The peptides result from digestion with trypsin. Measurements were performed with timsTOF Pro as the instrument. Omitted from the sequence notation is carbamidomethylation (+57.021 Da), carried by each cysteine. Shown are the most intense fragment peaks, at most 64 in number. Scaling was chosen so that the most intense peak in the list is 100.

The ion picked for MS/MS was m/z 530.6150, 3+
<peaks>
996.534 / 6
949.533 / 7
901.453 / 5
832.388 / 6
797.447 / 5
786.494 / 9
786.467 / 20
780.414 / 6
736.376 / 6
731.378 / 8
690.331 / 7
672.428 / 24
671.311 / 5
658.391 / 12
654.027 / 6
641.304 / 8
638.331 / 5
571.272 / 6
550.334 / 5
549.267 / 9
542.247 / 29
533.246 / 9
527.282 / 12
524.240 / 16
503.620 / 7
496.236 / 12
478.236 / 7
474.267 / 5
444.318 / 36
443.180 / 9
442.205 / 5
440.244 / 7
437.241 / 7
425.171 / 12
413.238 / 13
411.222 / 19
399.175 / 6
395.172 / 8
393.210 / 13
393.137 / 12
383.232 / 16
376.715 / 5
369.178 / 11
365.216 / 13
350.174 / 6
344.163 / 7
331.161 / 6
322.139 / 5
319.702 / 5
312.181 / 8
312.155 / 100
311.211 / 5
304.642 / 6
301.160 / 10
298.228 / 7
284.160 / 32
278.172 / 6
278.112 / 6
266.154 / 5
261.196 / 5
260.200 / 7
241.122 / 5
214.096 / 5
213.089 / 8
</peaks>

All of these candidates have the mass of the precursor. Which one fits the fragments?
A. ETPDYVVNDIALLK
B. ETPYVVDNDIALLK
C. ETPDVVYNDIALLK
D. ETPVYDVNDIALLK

It is C, ETPDVVYNDIALLK.

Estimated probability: 99%
Assignments:
y2 260.200
y4 444.318
y6 672.428
y7 786.467
y8 949.533
b4 443.180
b5 542.247
b6 641.304
b2-H2O 213.089
b4-H2O 425.171
b5-H2O 524.240
int PDV 312.155
int PDVV 411.222
int DIAL 413.238